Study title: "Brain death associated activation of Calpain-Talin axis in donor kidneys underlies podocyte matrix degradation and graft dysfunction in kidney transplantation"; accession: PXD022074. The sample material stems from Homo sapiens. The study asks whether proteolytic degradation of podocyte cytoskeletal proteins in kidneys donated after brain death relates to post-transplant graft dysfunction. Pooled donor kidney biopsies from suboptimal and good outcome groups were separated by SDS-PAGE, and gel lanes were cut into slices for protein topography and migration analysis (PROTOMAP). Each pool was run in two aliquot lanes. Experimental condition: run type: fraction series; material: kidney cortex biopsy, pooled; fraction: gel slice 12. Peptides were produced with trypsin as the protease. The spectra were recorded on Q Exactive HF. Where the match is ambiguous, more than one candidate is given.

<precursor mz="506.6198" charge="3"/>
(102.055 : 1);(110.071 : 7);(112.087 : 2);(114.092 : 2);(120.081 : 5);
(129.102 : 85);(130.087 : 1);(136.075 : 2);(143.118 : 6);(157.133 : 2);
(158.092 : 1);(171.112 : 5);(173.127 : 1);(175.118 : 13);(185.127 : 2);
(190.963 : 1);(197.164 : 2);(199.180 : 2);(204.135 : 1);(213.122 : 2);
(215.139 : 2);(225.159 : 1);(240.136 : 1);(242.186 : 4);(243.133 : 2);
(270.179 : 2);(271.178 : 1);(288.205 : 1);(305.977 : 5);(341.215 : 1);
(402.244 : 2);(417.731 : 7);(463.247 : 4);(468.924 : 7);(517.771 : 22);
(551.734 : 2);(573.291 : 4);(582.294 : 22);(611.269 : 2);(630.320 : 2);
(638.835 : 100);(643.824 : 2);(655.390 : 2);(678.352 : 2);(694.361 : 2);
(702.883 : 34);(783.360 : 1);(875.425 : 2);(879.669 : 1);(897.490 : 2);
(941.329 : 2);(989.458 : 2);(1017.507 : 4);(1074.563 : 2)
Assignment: IKLEAERFENLR (confidence 99%)
Modified residues: none
Elemental formula: C67H112N20O20
Matched intensity: 61%
Cleavages seen: 9 of 11
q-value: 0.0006
Protein match: Serine--tRNA ligase, cytoplasmic (SARS1, P49591)
Residues: 122-133
Protein's organism: Homo sapiens
Measured neutral mass: 1516.838 Da
Residues the ladder does not order: A5-E6, F8-E9
What each peak is:
175.118 → y(1) +R
288.205 → y(2) +L
402.244 → y(3) +N
678.352 → y(5) +FE
417.731 → y(6) 2+ +R
517.771 → y(8) 2+ +AE
582.294 → y(9) 2+ +E
638.835 → y(10) 2+ +L
702.883 → y(11) 2+ +K
468.924 → y(11) 3+
242.186 → b(2) +IK
158.092 → y(1)-NH3
271.178 → y(2)-NH3
1017.507 → y(8)-NH3
573.291 → y(9)-H2O 2+
630.320 → y(10)-NH3 2+
694.361 → y(11)-NH3 2+
225.159 → b(2)-NH3
215.139 → LE-CO internal
243.133 → LE internal
102.055 → imm E
112.087 → imm R-NH3
120.081 → imm F